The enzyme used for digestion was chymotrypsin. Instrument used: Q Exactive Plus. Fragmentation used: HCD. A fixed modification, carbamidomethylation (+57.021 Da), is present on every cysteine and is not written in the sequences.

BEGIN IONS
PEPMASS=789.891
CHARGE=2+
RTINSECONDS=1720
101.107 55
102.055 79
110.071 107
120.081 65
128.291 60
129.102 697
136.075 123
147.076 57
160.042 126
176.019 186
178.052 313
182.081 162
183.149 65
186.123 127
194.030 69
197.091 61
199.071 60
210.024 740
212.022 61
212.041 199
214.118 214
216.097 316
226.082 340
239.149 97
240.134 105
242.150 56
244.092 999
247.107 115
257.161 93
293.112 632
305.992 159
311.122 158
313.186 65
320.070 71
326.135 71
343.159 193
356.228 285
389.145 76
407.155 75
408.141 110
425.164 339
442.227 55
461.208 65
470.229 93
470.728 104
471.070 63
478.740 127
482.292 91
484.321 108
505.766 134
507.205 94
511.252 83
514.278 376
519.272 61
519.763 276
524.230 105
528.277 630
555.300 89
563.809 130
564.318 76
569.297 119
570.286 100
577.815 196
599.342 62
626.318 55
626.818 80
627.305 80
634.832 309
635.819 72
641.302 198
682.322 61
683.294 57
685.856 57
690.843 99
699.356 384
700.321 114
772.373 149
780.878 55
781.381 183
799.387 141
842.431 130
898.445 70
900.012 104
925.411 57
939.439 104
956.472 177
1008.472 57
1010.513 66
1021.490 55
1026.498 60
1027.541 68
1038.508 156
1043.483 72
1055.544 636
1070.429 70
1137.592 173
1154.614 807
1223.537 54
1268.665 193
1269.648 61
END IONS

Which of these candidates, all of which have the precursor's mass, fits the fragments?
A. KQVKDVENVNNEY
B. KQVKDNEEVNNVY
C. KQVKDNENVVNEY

The answer is C, KQVKDNENVVNEY. b and y ions matched to peaks: 13 for A, 8 for B and 19 for C.

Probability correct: 99%
Identified fragments:
101.107 → a1
102.055 → E immonium
136.075 → Y immonium
182.081 → y1
186.123 → int(NV-CO)
214.118 → int(NV)
216.097 → int(NE-CO)
226.082 → int(NE-H2O)
239.149 → b2-H2O
240.134 → b2-NH3
244.092 → int(NE)
257.161 → b2
293.112 → y2-H2O
311.122 → y2
313.186 → int(NVV)
343.159 → int(ENV)
356.228 → b3
407.155 → y3-H2O
408.141 → y3-NH3
425.164 → y3
442.227 → int(ENVV)
470.229 → b8-NH3²⁺
470.728 → b8-NH3²⁺+i
478.740 → b8²⁺
484.321 → b4
507.205 → y4-NH3
519.272 → b9-H2O²⁺
519.763 → b9-NH3²⁺
524.230 → y4
528.277 → b9²⁺
569.297 → b10-NH3²⁺
577.815 → b10²⁺
599.342 → b5
626.318 → b11-NH3²⁺
626.818 → b11-NH3²⁺+i
634.832 → b11²⁺
690.843 → b12-NH3²⁺
699.356 → b12²⁺
780.878 → precursor-H2O²⁺
781.381 → precursor-NH3²⁺
842.431 → b7
939.439 → b8-NH3
956.472 → b8
1038.508 → b9-NH3
1055.544 → b9
1137.592 → b10-NH3
1154.614 → b10
1223.537 → y10
1268.665 → b11